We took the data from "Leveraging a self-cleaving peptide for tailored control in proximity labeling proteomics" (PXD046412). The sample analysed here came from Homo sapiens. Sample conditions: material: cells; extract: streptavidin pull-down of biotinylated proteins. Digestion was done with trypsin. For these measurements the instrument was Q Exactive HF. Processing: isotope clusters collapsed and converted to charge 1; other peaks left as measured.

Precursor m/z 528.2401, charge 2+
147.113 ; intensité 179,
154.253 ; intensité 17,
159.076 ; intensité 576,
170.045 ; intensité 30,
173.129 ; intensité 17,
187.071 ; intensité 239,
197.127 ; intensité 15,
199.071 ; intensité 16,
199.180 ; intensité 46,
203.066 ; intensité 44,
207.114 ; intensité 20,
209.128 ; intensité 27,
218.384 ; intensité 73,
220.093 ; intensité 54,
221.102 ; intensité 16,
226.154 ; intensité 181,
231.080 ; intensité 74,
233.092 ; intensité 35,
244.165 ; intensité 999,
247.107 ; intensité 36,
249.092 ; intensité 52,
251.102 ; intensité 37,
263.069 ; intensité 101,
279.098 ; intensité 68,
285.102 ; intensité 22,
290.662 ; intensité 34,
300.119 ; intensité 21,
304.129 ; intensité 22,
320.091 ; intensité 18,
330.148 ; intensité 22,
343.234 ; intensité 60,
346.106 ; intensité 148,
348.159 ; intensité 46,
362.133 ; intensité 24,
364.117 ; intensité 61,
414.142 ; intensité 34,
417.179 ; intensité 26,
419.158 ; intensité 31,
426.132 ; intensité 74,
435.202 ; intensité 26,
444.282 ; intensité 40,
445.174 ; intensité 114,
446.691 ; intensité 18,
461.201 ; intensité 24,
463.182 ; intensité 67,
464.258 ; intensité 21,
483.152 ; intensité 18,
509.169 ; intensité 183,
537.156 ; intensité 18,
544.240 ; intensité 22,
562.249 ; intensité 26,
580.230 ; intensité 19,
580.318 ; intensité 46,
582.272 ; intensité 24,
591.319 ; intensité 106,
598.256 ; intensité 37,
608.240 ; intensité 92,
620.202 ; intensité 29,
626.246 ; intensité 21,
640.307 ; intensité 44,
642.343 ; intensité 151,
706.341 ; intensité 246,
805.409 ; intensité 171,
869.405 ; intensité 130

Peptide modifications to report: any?
Yes, oxidation on M5.

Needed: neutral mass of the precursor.
The expression (m/z − 1.00728) × 2 evaluates to 1054.466 Da.

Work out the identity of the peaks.
147.11 (y1 +K), 244.17 (y2 +P), 343.23 (y3 +V), 444.28 (y4 +T), 591.32 (y5 +M(+15.99)), 706.34 (y6 +D), 869.41 (y7 +Y), 435.20 (y7(2+)), 187.07 (b2 +GE), 226.15 (y2-H2O), 642.34 (y6-CH4SO), 805.41 (y7-CH4SO), 159.08 (a2), 197.13 (int VP), 231.08 (int M(+15.99)T-H2O), 249.09 (int M(+15.99)T), 251.10 (int YD-CO), 263.07 (int DM(+15.99)), 279.10 (int YD), 330.15 (int M(+15.99)TV-H2O), 346.11 (int DM(+15.99)T-H2O), 348.16 (int M(+15.99)TV), 364.12 (int DM(+15.99)T), 426.13 (int YDM(+15.99)), 463.18 (int DM(+15.99)TV)

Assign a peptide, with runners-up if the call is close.
GEYDM(+15.99)TVPK
Confidence in the match: secure
Other contenders: -